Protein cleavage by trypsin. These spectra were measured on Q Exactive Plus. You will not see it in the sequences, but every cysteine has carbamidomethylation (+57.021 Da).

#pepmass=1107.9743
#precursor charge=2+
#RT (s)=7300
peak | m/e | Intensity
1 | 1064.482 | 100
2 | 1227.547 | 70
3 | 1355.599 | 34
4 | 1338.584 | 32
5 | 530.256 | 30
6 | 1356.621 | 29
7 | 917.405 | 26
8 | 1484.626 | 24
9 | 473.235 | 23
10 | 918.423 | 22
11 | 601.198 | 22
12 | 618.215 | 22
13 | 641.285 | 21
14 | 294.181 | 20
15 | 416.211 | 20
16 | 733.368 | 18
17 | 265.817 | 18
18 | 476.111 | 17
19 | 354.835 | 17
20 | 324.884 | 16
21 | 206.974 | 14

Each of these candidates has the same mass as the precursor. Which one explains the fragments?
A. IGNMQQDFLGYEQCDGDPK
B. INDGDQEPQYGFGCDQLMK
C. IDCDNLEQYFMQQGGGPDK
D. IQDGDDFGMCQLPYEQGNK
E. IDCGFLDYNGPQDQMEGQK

Best fit: C
Matched b and y fragment ions: 2 for A, 0 for B, 9 for C, 0 for D and 0 for E.

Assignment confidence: almost certain
Interpreted peaks: y4 at 416.211, y5 +G at 473.235, y6 +G at 530.256, y9 +MQQ at 917.405, y10 +F at 1064.482, y11 +Y at 1227.547, y12 +Q at 1355.599, y13 +E at 1484.626, b5 at 618.215, y7-NH3 at 641.285, y12-NH3 at 1338.584, b5-NH3 at 601.198